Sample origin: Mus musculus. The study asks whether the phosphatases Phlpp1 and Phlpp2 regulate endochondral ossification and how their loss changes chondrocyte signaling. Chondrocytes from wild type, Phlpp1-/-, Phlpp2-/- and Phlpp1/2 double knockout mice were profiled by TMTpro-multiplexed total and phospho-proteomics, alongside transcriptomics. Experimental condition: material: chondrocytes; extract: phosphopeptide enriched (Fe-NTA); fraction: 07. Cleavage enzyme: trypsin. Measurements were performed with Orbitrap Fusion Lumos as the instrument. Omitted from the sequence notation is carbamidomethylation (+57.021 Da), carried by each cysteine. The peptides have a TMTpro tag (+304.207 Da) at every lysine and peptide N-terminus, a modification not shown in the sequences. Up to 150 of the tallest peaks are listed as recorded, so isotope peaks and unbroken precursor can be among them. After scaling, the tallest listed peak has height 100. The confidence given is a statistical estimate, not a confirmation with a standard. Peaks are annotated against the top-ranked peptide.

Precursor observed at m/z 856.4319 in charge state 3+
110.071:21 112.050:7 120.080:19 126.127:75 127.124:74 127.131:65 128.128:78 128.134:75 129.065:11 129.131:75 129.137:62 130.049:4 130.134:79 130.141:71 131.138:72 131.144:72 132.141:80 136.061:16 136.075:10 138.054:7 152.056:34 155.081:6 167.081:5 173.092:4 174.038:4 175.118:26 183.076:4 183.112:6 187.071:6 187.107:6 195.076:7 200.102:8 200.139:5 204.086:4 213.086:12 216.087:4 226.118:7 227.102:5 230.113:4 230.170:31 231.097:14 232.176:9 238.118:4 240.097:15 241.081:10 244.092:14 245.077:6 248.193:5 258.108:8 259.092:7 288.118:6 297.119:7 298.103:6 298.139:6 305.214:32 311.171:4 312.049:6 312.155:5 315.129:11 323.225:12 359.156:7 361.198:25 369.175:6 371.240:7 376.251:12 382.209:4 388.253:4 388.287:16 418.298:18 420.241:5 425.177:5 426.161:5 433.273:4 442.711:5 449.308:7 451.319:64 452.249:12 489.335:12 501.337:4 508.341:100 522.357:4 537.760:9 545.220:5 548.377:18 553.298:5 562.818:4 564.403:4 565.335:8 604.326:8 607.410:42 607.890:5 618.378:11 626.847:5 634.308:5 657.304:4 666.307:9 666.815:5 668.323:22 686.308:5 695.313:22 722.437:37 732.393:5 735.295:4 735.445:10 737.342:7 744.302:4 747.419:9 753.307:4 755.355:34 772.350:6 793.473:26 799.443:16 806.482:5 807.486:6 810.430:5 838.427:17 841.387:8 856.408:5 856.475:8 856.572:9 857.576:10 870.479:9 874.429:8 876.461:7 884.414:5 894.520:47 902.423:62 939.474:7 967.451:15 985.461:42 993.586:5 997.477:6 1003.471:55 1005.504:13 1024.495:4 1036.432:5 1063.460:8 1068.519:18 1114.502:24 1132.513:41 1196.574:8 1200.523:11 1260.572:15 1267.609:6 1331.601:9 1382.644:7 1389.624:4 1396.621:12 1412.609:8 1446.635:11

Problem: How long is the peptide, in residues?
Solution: It contains 18 residues.

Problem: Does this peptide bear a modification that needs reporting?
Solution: Yes, the peptide has oxidation on M1.

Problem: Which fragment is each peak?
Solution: {"451.319": "y1", "508.341": "y2", "607.410": "y3", "722.437": "y4", "793.473": "y5", "894.520": "y6", "993.586": "y7", "452.249": "b1", "553.298": "b2", "668.323": "b3", "755.355": "b4", "902.423": "b5", "1003.471": "b6", "1132.513": "b7", "1260.572": "b8", "1331.601": "b9", "1446.635": "b10", "604.326": "b3-CH4SO", "737.342": "b4-H2O", "838.427": "b5-CH4SO", "884.414": "b5-H2O", "939.474": "b6-CH4SO", "985.461": "b6-H2O", "1068.519": "b7-CH4SO", "1114.502": "b7-H2O", "1196.574": "b8-CH4SO", "1267.609": "b9-CH4SO", "1382.644": "b10-CH4SO", "874.429": "a5", "155.081": "int TA-H2O", "173.092": "int TA", "187.071": "int AD", "200.102": "int QA", "213.086": "int TE-H2O", "230.113": "int EQ-CO", "231.097": "int TE", "240.097": "int EQ-H2O", "244.092": "int DQ", "258.108": "int EQ", "288.118": "int TAD", "315.129": "int QAD", "359.156": "int TEQ", "120.080": "imm F", "305.214": "whole tag", "126.127": "reporter", "127.124": "reporter", "127.131": "reporter", "128.128": "reporter", "128.134": "reporter", "129.131": "reporter", "129.137": "reporter", "130.134": "reporter", "130.141": "reporter", "131.138": "reporter", "131.144": "reporter", "132.141": "reporter"}

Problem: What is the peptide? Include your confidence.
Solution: M[+15.9949]TDSFTEQADQVTADVGK, 0.99

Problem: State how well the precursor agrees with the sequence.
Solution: Error +0.8 ppm vs. calculated m/z 856.4312.